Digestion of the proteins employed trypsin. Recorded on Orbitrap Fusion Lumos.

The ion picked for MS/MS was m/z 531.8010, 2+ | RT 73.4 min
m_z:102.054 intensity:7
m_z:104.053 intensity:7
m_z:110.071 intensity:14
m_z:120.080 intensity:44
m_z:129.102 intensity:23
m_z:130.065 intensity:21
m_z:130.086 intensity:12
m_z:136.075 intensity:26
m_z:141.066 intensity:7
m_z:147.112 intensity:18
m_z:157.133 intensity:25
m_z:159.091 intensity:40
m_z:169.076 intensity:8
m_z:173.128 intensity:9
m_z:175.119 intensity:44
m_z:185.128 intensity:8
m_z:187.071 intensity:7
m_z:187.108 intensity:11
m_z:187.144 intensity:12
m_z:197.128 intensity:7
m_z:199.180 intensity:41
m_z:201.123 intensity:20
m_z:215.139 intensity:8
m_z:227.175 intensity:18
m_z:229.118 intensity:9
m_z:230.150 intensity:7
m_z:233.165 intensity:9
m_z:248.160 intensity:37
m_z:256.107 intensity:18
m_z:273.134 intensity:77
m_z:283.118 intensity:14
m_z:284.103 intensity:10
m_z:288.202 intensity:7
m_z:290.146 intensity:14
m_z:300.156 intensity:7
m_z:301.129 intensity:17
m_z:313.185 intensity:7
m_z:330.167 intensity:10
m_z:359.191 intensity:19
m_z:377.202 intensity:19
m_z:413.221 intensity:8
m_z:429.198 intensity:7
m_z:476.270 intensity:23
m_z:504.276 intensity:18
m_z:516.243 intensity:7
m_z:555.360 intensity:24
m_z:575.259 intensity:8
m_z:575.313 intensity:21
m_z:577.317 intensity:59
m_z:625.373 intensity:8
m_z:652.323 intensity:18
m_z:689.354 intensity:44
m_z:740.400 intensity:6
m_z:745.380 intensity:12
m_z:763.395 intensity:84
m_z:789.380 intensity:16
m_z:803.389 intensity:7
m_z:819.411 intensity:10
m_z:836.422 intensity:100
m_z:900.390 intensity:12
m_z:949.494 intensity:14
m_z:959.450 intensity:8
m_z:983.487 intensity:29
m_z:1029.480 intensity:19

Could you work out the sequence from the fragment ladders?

Neutral precursor mass: 1061.587 Da, from m/z 531.8010 at charge 2+.

The y series is read from the C-terminus and starts from water plus a proton (19.018):
y1 175.119: +156.101 = R
y(n) 504.276: +329.157 = an unread stretch
y(n) 575.313: +71.037 = A
y(n) 689.354: +114.041 = N
y(n) 836.422: +147.068 = F
Taking the last y ion from MH+ leaves 226.17 = a gap consistent with L/I + L/I

Sequence with mass gaps: (226.17 Da)FNA(329.157 Da)R.

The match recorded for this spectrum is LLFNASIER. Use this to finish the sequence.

226.17 = LL (calculated 226.168)
329.157 = SIE (calculated 329.159)
Whole peptide: calculated 1061.587 Da, measured 1061.587.

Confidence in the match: 99%
Identified fragments: 102.054 Imm-E, 120.080 Imm-F, 175.119 y_1, 199.180 a_2, 227.175 b_2, 330.167 SIE internal, 504.276 y_4, 575.313 y_5, 689.354 y_6, 836.422 y_7